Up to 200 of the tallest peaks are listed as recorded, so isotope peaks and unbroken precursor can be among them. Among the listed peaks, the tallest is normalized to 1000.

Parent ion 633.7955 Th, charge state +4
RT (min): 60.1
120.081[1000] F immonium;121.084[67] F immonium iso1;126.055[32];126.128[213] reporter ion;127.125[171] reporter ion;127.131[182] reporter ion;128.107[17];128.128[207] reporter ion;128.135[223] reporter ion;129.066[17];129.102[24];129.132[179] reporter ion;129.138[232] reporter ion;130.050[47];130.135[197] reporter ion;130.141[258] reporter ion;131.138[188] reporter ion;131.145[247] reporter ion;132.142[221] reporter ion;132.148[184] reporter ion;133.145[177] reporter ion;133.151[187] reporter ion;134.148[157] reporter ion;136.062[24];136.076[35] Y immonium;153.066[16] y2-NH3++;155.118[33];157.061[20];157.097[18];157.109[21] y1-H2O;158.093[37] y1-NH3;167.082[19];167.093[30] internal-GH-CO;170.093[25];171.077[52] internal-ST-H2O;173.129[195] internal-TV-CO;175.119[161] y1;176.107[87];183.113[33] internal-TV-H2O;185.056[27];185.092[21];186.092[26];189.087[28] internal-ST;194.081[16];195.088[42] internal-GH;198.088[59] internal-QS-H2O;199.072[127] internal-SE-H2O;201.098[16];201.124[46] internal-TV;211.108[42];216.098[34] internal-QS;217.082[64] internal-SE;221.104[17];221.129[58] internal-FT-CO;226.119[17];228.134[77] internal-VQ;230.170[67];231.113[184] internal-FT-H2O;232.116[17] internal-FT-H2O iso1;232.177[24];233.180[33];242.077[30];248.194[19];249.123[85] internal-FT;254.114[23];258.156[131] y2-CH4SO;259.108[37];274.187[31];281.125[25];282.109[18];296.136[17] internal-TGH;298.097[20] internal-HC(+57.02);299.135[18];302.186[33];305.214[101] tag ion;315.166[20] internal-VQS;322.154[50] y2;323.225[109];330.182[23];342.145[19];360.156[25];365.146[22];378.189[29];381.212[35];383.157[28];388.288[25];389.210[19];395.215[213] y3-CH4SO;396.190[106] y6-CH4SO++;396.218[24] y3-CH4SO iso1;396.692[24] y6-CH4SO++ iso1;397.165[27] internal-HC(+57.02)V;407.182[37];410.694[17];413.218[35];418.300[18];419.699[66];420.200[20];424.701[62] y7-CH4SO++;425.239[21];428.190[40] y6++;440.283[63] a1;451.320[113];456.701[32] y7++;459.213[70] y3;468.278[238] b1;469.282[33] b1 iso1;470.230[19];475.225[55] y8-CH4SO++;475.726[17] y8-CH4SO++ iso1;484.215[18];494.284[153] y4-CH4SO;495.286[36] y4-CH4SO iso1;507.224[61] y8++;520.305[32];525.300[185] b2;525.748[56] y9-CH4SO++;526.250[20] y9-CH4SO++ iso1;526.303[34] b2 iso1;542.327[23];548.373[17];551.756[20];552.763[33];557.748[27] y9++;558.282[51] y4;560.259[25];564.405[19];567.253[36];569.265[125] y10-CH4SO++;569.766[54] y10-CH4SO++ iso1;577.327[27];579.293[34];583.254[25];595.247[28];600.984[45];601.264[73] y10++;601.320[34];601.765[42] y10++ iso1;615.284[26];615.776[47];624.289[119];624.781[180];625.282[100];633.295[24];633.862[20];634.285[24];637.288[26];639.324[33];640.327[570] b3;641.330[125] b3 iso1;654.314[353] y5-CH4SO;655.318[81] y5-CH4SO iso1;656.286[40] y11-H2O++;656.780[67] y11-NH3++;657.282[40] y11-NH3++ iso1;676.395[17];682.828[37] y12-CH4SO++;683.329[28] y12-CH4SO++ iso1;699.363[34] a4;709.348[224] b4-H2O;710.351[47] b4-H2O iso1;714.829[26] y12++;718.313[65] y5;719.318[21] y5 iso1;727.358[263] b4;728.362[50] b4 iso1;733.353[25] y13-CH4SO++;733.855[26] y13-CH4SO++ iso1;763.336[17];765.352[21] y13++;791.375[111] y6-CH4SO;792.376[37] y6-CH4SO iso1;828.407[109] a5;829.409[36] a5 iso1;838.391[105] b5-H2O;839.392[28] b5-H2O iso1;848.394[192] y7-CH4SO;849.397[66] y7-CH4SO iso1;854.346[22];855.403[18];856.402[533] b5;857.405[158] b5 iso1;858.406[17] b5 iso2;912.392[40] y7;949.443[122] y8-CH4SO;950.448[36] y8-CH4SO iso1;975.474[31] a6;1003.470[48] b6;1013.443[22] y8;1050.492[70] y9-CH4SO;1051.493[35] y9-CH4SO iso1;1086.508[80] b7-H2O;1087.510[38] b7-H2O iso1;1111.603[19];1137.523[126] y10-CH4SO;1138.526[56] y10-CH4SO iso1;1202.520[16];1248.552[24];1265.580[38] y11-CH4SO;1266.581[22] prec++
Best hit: (+304.21)-YGDSEFTVQSTTGHC(+57.02)VHM(+15.99)R
Chance of being right: 0.99
Modified residues: a TMTpro tag on the N-terminus, carbamidomethylation on C15 and oxidation on M18 | Formula: C100[13C]7H163N29[15N]2O36S2 | Theoretical neutral mass: 2531.1494 Da | Mass error: +1.4 ppm | Share of listed intensity explained: 82% | Bonds covered: 17 of 18 | Source protein: Heterogeneous nuclear ribonucleoprotein F (Hnrnpf, Q9Z2X1) | Residues: 276-294

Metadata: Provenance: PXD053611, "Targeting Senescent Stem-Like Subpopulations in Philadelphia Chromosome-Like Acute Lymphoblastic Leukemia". The sample comes from Mus musculus. Sample details: run type: fraction series; material: leukemia cells from xenograft; health: CRLF2-rearranged Ph-like B-cell acute lymphoblastic leukemia; treatment: ruxolitinib in vivo; extract: TiO2 phosphopeptide enrichment; mixed channels: ruxolitinib 0, 3, 7, 28, 56 days in two xenograft models; fraction: 20. Proteins were cut into peptides with trypsin. Mass spectrometer Q Exactive HF, fragmentation HCD.